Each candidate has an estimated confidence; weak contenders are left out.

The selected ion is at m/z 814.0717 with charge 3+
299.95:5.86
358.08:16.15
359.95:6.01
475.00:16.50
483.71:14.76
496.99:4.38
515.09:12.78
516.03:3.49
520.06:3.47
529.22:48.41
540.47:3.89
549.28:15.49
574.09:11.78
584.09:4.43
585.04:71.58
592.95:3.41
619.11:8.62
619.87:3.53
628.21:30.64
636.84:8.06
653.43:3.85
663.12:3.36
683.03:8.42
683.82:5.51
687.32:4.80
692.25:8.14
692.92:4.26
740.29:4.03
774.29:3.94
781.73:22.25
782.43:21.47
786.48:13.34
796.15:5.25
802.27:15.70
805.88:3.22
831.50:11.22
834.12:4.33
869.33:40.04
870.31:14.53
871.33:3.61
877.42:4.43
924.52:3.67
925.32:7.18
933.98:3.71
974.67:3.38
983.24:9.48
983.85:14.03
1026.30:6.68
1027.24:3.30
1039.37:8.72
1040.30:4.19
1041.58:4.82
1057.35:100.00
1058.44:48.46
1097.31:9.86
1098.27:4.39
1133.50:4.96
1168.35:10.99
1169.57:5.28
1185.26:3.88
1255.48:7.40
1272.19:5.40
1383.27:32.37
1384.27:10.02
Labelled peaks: y3+ (359.95) | y4+ (475.00) | y5+ (574.09) | y6+ (687.32) | y7+ (774.29) | y8+ (831.50) | y10+ (1057.35) | y10++ (529.22) | y11+ (1185.26) | y12++ (636.84) | y15++ (786.48) | b1+ (358.08) | b5+ (740.29) | b6+ (869.33) | b7++ (483.71) | b8+ (1097.31) | b8++ (549.28) | b9+ (1168.35) | b10+ (1255.48) | b10++ (628.21) | b11+ (1383.27) | b11++ (692.25) | b15++ (877.42) | b16++ (933.98) | b17++ (983.85) | b20++ (1133.50) | y10-H2O+ (1039.37) | b10-H2O++ (619.11) | b11-H2O++ (683.03) | b13-H2O++ (796.15) | b6+ isotope (870.31) | y10-H2O+ isotope (1040.30) | y10+ isotope (1058.44) | b8+ isotope (1098.27) | b11+ isotope (1384.27)
Ranked matches:
* [+229.1629]-QPPTSEPMASQPEGSLVDGQR [99%]
Modified residues: a TMT 6/10/11-plex tag on the N-terminus; Elemental formula: C99[13C]4H167N28[15N]O37S; Calculated monoisotopic mass: 2439.1903 Da; Mass error: +1.2 ppm; Explained intensity: 69%; Backbone bonds with an ion: 15 of 20; Source protein: Spectrin beta chain (Sptbn2, Q68FG2); Residues: 2097-2117; Observed mass: 2439.193 Da

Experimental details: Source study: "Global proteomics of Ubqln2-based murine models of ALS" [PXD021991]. Species listed for the study: Homo sapiens and Mus musculus. Recorded for this sample: material: hippocampus; tmt channels: Ubqln2 knockout and wild type littermates mixed; method: TMT10-plex SPS-MS3, Orbitrap Fusion; fraction: 6. Cleaved with trypsin. These are CID spectra. Fragment m/z values are accurate only to about 0.5.